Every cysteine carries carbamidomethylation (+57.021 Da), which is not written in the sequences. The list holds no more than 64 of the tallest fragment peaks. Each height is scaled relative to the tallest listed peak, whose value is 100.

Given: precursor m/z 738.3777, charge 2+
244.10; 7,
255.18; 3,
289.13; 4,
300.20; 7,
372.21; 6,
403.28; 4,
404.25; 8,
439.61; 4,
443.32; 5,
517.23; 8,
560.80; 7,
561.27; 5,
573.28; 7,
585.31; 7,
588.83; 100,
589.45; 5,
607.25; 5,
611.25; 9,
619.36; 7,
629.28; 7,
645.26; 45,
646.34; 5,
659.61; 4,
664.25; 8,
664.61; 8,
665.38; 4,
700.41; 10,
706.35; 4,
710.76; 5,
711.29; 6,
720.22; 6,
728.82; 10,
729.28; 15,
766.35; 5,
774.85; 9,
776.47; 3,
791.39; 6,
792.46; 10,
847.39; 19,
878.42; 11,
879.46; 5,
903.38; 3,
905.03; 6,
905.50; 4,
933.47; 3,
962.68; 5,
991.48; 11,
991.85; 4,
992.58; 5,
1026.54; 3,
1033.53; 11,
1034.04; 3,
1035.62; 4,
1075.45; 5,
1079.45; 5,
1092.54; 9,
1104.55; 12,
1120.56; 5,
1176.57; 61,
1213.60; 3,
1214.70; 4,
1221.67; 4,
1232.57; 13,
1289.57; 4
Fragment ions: 244.10 -> y2; 372.21 -> y3; 443.32 -> y4; 585.31 -> y6; 700.41 -> y7; 847.39 -> y8; 1079.45 -> y10; 1176.57 -> y11; 588.83 -> y11++; 1289.57 -> y12; 645.26 -> y12++; 300.20 -> b3; 629.28 -> b6; 776.47 -> b7; 1033.53 -> b10; 1104.55 -> b11; 1232.57 -> b12; 611.25 -> b6-H2O; 1214.70 -> b12-H2O; 729.28 -> precursor-H2O++
Putative peptide: SVLPTMFDAAAQPK (99%)
Modifications: none | Formula: C66H106N16O20S | Theoretical neutral mass: 1474.7490 Da | Precursor mass error: -5.5 ppm | Backbone bonds with an ion: 9 of 13 | Protein: LOV domain-containing protein (AB1Y20_009768, A0AB34K2J2) | Protein's organism: Prymnesium parvum | Measured neutral mass: 1474.741 Da | Order not shown by the fragments: S1-V2, T5-M6, P13-K14

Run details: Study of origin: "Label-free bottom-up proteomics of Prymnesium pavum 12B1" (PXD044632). The sample analysed here came from Prymnesium parvum. Sample details: strain: 12B1; material: lyophilized cell pellet; extract: tryptic peptides (urea/SDS lysate). Digested with trypsin. The instrument in this experiment was Orbitrap Fusion; ions were fragmented by CID. The fragment scans are low resolution (about ±0.5 m/z).